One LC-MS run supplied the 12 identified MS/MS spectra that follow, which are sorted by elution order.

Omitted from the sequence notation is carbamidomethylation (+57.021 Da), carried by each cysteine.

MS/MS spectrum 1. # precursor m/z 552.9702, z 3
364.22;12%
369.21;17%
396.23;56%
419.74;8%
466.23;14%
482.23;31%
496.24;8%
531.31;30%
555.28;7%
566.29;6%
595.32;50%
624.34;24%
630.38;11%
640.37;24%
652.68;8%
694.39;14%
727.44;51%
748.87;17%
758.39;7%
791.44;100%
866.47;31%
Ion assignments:
mz,ion
369.21,b7^2
396.23,y7^2
482.23,y4
531.31,y5-CH4SO
595.32,y5
630.38,y6-CH4SO
640.37,b6
694.39,y6
727.44,y7-CH4SO
791.44,y7
866.47,b8
Interpretation: LEKPATPEPVISTM(+15.99)K
Estimated confidence: 90%

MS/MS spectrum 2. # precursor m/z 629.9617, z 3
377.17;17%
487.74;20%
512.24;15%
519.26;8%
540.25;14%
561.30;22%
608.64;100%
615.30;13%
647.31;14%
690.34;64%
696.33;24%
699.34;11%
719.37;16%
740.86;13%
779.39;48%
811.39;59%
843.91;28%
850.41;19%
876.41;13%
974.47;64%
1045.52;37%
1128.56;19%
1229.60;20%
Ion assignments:
mz,ion
487.74,y8^2
561.30,y5
615.30,y11-CH4SO^2
647.31,y11^2
690.34,y6
696.33,b7
779.39,y15-CH4SO^2
811.39,y15^2
850.41,b9-CH4SO
974.47,y8
1045.52,y9
1229.60,y11-CH4SO
Interpretation: HEGATVTM(+15.99)AHFESAIDR
Estimated confidence: 90%

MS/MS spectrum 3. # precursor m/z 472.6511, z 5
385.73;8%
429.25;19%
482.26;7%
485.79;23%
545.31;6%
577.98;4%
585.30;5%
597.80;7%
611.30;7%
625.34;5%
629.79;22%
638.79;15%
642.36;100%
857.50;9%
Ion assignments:
mz,ion
385.73,y6^2
429.25,y7^2
482.26,b4-H2O
485.79,y8^2
545.31,y4
611.30,b5-H2O
625.34,y5-NH3
629.79,b10-H2O^2
638.79,b10^2
642.36,y5
857.50,y7
Interpretation: EKEIEM(+15.99)QKEDLLSKPEQIR
Estimated confidence: 90%

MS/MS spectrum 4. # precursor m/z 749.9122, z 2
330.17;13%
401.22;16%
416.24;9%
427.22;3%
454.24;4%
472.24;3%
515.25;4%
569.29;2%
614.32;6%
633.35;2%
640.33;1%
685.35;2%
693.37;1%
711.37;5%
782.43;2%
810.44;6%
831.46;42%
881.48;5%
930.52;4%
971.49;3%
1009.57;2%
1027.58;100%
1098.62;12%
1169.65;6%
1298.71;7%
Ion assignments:
mz,ion
330.17,b3
416.24,y9^2
472.24,b5
569.29,b6
633.35,y7
831.46,y9
930.52,y10
1009.57,y11-H2O
1027.58,y11
1098.62,y12
1169.65,y13
1298.71,y14
Interpretation: SIEAAPVPTSSAAVAK
Estimated confidence: 90%

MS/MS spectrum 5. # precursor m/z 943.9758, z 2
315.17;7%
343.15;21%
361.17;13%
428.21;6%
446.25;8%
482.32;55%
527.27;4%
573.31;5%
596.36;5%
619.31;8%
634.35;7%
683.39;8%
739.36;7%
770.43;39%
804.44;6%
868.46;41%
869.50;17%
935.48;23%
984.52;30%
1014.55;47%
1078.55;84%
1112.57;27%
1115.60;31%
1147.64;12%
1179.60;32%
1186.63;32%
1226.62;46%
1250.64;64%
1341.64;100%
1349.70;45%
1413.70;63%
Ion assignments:
mz,ion
361.17,b4
573.31,int. PLSM(+15.99)K
619.31,b6-H2O
634.35,y5
1014.55,y9-CH4SO
1078.55,y9
1115.60,y10-CH4SO
1179.60,y10
1186.63,y11-CH4SO
1250.64,y11
1349.70,y12-CH4SO
1413.70,y12
Interpretation: SSSVLYATPLSM(+15.99)KEETK
Estimated confidence: 90%
Probable co-eluting peptide: VSTGSIDNQDVSSNPPLR, 2+, precursor 943.47. Ions: y5 596.36, y6 683.39, y9 984.52, y10 1112.57, y11 1226.62, y12 1341.64

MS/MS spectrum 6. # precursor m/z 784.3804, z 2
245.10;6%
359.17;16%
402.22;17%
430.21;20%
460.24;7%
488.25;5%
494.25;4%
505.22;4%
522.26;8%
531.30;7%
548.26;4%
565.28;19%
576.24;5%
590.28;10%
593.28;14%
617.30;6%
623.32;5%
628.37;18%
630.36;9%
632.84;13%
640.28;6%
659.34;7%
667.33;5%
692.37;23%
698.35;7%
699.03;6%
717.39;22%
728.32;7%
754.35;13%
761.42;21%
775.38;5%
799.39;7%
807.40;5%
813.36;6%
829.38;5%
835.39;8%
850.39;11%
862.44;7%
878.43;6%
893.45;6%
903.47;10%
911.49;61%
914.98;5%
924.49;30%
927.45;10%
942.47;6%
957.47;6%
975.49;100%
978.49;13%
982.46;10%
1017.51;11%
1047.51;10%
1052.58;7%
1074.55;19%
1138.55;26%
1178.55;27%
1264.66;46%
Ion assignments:
mz,ion
359.17,int. PNF
402.22,a4
430.21,b4
488.25,y9^2
565.28,a5
593.28,b5
628.37,y6-CH4SO
692.37,y6
775.38,p-H2O^2
878.43,y8
911.49,y9-CH4SO
957.47,y9-H2O
975.49,y9
1138.55,y10
Interpretation: APNFYPGEPM(+15.99)SLTK
Estimated confidence: 90%

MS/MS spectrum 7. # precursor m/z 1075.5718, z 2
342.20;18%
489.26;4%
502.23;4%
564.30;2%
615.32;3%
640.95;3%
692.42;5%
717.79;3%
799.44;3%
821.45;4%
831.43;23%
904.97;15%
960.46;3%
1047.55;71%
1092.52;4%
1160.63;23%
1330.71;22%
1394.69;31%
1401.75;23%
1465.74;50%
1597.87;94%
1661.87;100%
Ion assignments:
mz,ion
342.20,b3
489.26,b4
615.32,int. PVASM(+15.99)L
692.42,y6
799.44,y15-CH4SO^2
821.45,y7
831.43,y15^2
904.97,y16^2
1047.55,y9
1160.63,y10
1394.69,y12
1401.75,y13-CH4SO
1465.74,y13
1597.87,y15-CH4SO
1661.87,y15
Interpretation: VIEFPVASM(+15.99)LPEEAFSVIR
Estimated confidence: 90%

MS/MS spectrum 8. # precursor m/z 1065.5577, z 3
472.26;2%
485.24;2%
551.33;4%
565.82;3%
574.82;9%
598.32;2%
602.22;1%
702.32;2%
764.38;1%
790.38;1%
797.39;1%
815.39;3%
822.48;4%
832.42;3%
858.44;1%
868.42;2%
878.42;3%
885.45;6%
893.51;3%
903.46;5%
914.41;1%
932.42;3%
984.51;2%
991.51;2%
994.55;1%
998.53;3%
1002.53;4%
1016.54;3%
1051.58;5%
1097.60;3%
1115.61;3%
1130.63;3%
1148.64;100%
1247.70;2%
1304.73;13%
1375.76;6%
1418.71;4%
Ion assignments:
mz,ion
472.26,b5-H2O
565.82,y12-H2O^2
574.82,y12^2
702.32,b7-NH3
815.39,b8-NH3
822.48,y8
832.42,b8
885.45,b9-H2O
893.51,y9
903.46,b9
994.55,y10
998.53,b10-H2O
1016.54,b10
1051.58,y11
1097.60,b11-H2O
1115.61,b11
1130.63,y12-H2O
1148.64,y12
1247.70,y13
1304.73,y14
1375.76,y15
Interpretation: GFATIDNLALVNVEGTGM(+15.99)AGVPGTASAIFSAVK
Estimated confidence: 90%

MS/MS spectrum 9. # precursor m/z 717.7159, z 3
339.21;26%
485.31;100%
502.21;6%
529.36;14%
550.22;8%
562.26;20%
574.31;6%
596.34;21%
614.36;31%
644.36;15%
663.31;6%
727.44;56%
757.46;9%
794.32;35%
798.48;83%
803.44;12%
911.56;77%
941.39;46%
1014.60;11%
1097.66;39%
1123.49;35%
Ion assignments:
mz,ion
485.31,y4
596.34,y5-H2O
614.36,y5
727.44,y6
794.32,b7
798.48,y7
911.56,y8
941.39,b8
1097.66,y10
1123.49,b10-H2O
Interpretation: YEVDTDAFLSVLALEPIQK
Estimated confidence: 90%

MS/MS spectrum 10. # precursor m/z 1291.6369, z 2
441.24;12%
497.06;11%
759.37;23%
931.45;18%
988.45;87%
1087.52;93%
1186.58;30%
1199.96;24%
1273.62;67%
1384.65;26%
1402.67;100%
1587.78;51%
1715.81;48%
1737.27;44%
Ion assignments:
mz,ion
441.24,b4
759.37,y7
988.45,y10
1087.52,y11
1186.58,y12
1273.62,y13
1384.65,y14-H2O
1402.67,y14
1715.81,y17
Interpretation: EITPDPLTEALESVVGGDNDQLGGR
Estimated confidence: 90%

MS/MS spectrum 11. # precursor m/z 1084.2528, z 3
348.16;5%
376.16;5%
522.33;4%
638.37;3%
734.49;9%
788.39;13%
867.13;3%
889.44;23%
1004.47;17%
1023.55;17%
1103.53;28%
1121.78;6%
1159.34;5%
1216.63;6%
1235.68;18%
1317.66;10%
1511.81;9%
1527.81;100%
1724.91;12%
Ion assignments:
mz,ion
522.33,int. PPITL
734.49,b7
788.39,y7
889.44,y8
1004.47,y9
1103.53,y10
1216.63,y11
1235.68,b12
1317.66,y12
1527.81,y14
Interpretation: VLPPITLPADAFPDYIPITIVDTPSSIDNR
Estimated confidence: 90%

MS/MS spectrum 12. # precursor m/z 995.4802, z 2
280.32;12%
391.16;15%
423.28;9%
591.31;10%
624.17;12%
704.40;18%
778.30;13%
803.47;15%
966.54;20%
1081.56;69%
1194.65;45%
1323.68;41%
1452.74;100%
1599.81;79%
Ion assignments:
mz,ion
391.16,b3
591.31,y5
704.40,y6
778.30,b6-H2O
803.47,y7
966.54,y8
1081.56,y9
1194.65,y10
1323.68,y11
1452.74,y12
1599.81,y13
Interpretation: ENFFEEIDYVITDTVR
Estimated confidence: 99%

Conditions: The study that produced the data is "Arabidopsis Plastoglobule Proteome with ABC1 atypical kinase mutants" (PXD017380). Organism of origin: Arabidopsis thaliana. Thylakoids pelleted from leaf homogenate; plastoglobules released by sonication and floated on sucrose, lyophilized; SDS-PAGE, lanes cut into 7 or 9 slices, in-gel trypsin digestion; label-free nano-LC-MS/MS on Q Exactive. Recorded for this sample: strain: Col-0; time: 2.5 weeks growth; medium: soil, 16 hour photoperiod. Digestion enzyme: trypsin. Acquisition was done on Q Exactive.